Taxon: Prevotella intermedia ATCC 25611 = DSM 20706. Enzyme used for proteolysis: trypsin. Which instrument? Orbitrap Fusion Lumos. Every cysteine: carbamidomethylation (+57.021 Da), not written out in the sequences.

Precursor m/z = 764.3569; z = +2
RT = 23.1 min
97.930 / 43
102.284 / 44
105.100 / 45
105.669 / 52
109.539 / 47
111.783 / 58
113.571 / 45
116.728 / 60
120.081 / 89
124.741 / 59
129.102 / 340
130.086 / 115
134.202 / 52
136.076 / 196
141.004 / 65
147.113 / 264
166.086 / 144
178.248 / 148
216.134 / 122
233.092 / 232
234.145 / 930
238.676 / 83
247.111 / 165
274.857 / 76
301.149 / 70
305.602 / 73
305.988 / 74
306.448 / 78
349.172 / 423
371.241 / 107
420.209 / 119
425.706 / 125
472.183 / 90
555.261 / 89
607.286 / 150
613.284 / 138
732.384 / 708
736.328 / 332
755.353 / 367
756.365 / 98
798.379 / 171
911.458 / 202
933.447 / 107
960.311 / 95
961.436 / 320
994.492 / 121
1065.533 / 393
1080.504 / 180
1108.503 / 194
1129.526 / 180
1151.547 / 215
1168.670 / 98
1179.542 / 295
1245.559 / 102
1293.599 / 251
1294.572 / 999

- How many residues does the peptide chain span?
  13 residues long.

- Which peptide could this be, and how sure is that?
  TAYRDEPQFAN(deam)SK - 0.99

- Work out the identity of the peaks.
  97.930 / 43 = ?
102.284 / 44 = ?
105.100 / 45 = ?
105.669 / 52 = ?
109.539 / 47 = ?
111.783 / 58 = ?
113.571 / 45 = ?
116.728 / 60 = ?
120.081 / 89 = immonium F
124.741 / 59 = ?
129.102 / 340 = y1-H2O
130.086 / 115 = y1-NH3
134.202 / 52 = ?
136.076 / 196 = immonium Y
141.004 / 65 = ?
147.113 / 264 = y1
166.086 / 144 = ?
178.248 / 148 = ?
216.134 / 122 = y2-H2O
233.092 / 232 = ?
234.145 / 930 = y2
238.676 / 83 = ?
247.111 / 165 = ?
274.857 / 76 = ?
301.149 / 70 = ?
305.602 / 73 = ?
305.988 / 74 = ?
306.448 / 78 = ?
349.172 / 423 = y3
371.241 / 107 = ?
420.209 / 119 = y4
425.706 / 125 = ?
472.183 / 90 = ?
555.261 / 89 = ?
607.286 / 150 = b5
613.284 / 138 = ?
732.384 / 708 = ?
736.328 / 332 = b6
755.353 / 367 = precursor-H2O(2+)
756.365 / 98 = ?
798.379 / 171 = ?
911.458 / 202 = ?
933.447 / 107 = a8
960.311 / 95 = ?
961.436 / 320 = b8
994.492 / 121 = ?
1065.533 / 393 = ?
1080.504 / 180 = ?
1108.503 / 194 = b9
1129.526 / 180 = ?
1151.547 / 215 = a10
1168.670 / 98 = ?
1179.542 / 295 = b10
1245.559 / 102 = ?
1293.599 / 251 = ?
1294.572 / 999 = b11

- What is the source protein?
  starch synthase (CTM50_01900, A0A1P8JNM6), residues 158 to 170 (other genes whose proteins hold it: 4).

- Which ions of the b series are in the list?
  b5, b6, b8, b9, b10 and b11.

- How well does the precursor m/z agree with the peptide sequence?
  Computed m/z 764.3573, giving -0.6 ppm error.

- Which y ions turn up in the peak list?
  y1, y2, y3 and y4.